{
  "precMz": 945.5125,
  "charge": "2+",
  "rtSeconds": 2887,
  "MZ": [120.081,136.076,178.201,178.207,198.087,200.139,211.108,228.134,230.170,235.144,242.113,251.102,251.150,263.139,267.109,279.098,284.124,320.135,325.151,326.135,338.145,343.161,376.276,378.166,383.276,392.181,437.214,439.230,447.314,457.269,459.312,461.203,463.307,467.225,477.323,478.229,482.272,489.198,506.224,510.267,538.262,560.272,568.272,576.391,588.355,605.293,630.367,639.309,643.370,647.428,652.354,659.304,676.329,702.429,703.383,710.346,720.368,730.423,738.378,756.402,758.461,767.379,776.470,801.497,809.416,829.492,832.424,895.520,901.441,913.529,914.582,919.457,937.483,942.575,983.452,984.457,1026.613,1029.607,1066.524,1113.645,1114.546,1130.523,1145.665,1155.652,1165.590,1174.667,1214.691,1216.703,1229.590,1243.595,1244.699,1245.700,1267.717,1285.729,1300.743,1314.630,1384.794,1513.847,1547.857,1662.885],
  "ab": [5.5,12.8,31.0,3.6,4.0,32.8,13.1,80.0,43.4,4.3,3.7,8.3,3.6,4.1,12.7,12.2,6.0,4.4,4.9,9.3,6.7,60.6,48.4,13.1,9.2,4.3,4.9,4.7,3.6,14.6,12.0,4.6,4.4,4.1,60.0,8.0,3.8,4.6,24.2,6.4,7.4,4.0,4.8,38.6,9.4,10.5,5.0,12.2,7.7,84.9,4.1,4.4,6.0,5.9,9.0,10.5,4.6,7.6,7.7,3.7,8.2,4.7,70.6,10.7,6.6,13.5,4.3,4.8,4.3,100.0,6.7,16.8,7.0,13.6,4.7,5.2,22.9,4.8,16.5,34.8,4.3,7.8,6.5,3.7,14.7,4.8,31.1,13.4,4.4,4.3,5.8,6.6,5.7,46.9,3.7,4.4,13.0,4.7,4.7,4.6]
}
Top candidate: NLDYVATSIHEAVTK[TMT6plex]
Est. probability: 99%
Runners-up: none found
Molecular formula: C81[13C]4H137N20[15N]O27
Monoisotopic mass: 1889.0097 Da
Explained intensity: 72%
Bond coverage: 13 of 14
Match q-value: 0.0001
Protein match: Aspartate aminotransferase, cytoplasmic (Got1, P05201)
Measured neutral mass: 1889.010 Da
Order not fixed by the main ion series: N1-L2
Peaks accounted for:
ion	m/z
y1+	376.276
y2+	477.323
y3+	576.391
y4+	647.428
y5+	776.470
y6+	913.529
y7+	1026.613
y8+	1113.645
y9+	1214.691
y10+	1285.729
y10++	643.370
y11+	1384.794
y12+	1547.857
y13+	1662.885
b2+	228.134
b3+	343.161
b4+	506.224
b5+	605.293
b6+	676.329
b10+	1114.546
b11+	1243.595
b12+	1314.630
y2-H2O+	459.312
y5-H2O+	758.461
y6-H2O+	895.520
y10-H2O+	1267.717
b2-NH3+	211.108
b3-H2O+	325.151
b3-NH3+	326.135
b4-NH3+	489.198
b6-NH3+	659.304
a2+	200.139
a4+	478.229
internal-YV-CO	235.144
internal-DY-CO	251.102
internal-IH	251.150
internal-YV	263.139
internal-HE	267.109
internal-DY	279.098
internal-HEA-H2O	320.135
internal-HEA	338.145
internal-DYV	378.166
internal-LDY	392.181
internal-HEAV	437.214
internal-TSIH	439.230
internal-SIHE	467.225
Imm-Y	136.076
tag ion	230.170

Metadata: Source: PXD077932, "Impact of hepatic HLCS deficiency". This sample is of Mus musculus origin. Sample conditions: run type: fraction series; material: liver; genotype: Hlcs floxed; time: 24 h fasted; tmt mix: eGFP-injected control and iCre-injected Hlcs liver knockout; fraction: 2. Cleavage enzyme: trypsin. Which instrument and fragmentation? Orbitrap Fusion Lumos and HCD.